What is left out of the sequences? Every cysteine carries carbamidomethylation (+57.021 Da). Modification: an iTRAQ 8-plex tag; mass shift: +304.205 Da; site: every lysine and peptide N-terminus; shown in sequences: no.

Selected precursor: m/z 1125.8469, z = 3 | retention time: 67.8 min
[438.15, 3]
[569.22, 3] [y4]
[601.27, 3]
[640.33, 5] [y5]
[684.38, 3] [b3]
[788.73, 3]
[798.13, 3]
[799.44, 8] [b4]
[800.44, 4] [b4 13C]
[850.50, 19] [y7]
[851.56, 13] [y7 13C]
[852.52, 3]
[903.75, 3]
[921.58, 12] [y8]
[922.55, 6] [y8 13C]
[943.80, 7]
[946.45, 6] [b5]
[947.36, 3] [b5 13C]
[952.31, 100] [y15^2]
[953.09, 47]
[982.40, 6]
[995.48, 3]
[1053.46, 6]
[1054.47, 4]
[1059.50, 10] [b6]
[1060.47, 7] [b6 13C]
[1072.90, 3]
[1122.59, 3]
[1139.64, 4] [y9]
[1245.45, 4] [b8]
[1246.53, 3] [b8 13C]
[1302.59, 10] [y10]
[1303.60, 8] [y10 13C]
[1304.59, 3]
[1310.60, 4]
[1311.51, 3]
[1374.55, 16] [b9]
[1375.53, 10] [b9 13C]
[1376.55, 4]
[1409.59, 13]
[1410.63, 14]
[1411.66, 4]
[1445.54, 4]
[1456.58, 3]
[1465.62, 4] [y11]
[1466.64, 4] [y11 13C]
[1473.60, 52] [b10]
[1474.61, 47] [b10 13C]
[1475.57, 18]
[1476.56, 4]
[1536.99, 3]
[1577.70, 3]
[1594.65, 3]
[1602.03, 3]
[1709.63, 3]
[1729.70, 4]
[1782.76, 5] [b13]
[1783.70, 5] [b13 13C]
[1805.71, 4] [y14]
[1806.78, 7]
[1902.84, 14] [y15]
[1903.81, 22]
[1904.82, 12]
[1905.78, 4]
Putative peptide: SYEDM[Oxidation]IGEEVPPDQYYW[Dioxidation]APLAQHER
Posterior probability: 0.90
Formula: C143[13C]7H215N36[15N]O50S; Calculated monoisotopic mass: 3374.5344 Da; Precursor error: -4.6 ppm; Protein match: Catenin delta 1 (Ctnnd1, A0ABK0LIE1); Observed mass: 3374.519 Da; Order taken from the database: S1-E3, G7-E8, P12-D13, P19-L20, Q22-R25

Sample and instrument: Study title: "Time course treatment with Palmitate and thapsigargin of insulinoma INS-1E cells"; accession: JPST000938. The sample under study is from Rattus rattus. The sample: material: INS-1E insulinoma cells; strain: INS-1E. Protease: trypsin. Instrument and fragmentation method: LTQ Orbitrap Velos, CID. Fragment masses are of low resolution, good to about 0.5 m/z.